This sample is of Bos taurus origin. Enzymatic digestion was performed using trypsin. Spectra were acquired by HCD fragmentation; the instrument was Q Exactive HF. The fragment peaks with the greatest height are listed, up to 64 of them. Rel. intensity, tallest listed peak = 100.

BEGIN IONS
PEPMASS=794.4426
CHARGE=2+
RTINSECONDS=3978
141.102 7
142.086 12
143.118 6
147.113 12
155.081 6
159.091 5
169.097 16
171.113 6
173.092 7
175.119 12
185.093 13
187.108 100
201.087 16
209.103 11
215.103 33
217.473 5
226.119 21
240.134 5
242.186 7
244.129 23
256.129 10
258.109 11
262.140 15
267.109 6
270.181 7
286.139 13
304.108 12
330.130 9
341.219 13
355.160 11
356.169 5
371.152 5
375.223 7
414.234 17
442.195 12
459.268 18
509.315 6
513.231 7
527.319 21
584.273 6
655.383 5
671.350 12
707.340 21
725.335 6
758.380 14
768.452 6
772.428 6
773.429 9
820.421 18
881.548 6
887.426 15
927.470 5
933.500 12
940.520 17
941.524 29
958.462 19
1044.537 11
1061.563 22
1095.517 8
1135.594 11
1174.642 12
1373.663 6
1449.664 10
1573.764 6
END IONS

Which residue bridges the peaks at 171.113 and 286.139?
The distance between the peaks is 115.026, which fits the residue mass of aspartate (D), 115.027.

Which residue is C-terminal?
Lysine (K)

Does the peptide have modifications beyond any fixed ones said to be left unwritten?
No, none to report.

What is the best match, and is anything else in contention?
VADKIQLISNMLDK
Confidence: very high, 99%

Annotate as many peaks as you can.
147.11 y1, 262.14 y2, 375.22 y3, 707.34 y6, 820.42 y7, 933.50 y8, 1061.56 y9, 1174.64 y10, 171.11 b2, 286.14 b3, 414.23 b4, 527.32 b5, 881.55 b8, 244.13 y2-H2O, 1044.54 y9-NH3, 143.12 a2

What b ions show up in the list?
b2, b3, b4, b5 and b8.

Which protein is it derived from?
Phosphoglycerate kinase 1 (PGK1, Q3T0P6), residues 217 to 230.

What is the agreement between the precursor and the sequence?
From the calculated m/z, 794.4424, an error of +0.3 ppm follows.

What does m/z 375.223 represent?
m/z: 375.223 | Ion: y3 | Description: the last 3 residues (LDK), charge 1+